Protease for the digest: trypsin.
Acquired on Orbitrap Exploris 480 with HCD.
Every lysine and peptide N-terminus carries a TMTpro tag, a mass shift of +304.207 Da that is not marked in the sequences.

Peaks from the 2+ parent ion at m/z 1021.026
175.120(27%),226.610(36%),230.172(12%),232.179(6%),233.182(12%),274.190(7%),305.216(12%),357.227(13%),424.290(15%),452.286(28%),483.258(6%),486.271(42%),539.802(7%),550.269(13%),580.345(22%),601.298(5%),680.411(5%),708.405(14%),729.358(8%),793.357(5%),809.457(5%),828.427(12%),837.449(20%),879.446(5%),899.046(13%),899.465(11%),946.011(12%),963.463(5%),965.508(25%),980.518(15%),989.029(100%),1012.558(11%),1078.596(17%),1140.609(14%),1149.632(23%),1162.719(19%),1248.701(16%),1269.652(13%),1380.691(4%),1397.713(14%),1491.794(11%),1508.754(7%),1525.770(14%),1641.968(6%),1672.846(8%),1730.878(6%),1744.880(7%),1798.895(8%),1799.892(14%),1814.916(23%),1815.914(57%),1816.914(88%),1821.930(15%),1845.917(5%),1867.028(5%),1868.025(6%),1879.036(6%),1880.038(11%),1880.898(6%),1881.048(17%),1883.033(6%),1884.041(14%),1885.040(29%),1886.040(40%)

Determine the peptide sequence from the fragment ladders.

With m/z 1021.026 and charge 2+, the precursor has a neutral mass of 2040.037 Da.

Reading the y ions from the C-terminus, with water plus a proton (19.018) as the start:
y1 175.120: +156.102 = R
y2 274.190: +99.070 = V
y4 550.269: +276.079 = possibly E + M(+15.99)
y6 793.357: +243.088 = possibly D + Q, or E + N, or G + W
y8 963.463: +170.106 = possibly A + V, or G + L/I
Gap from the last y ion to MH+: 1077.58 = unidentified residues

b series (read from the N-terminus; start 1.007, a proton):
b1 452.286: +451.279 = F with the terminal +304.21
b2 580.345: +128.059 = Q
b3 708.405: +128.060 = Q
b4 837.449: +129.044 = E
b5 965.508: +128.059 = Q
b6 1078.596: +113.088 = L/I
b7 1149.632: +71.036 = A
b8 1248.701: +99.069 = V
b10 1491.794: +243.093 = possibly D + Q, or E + N, or G + W

That gives FQQEQLAV[243.093][276.079]VR; these steps do not settle the rest. L is written for L/I.

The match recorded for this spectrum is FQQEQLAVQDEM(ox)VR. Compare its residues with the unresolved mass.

QD weighs 243.086, for the gap of 243.093.
EM(ox) weighs 276.078, for the gap of 276.079.
Whole peptide: calculated 2040.027 Da, measured 2040.037.

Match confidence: 0.99
Peak labels:
175.120,y1
274.190,y2
550.269,y4
793.357,y6
963.463,y8
452.286,b1
580.345,b2
708.405,b3
837.449,b4
965.508,b5
1078.596,b6
1149.632,b7
1248.701,b8
1491.794,b10
357.227,y3-CH4SO
486.271,y4-CH4SO
601.298,y5-CH4SO
729.358,y6-CH4SO
828.427,y7-CH4SO
899.465,y8-CH4SO
1140.609,y10-CH4SO
1269.652,y11-CH4SO
1397.713,y12-CH4SO
1525.770,y13-CH4SO
424.290,a1
680.411,a3
809.457,a4
989.029,parent-CH4SO++
305.216,whole tag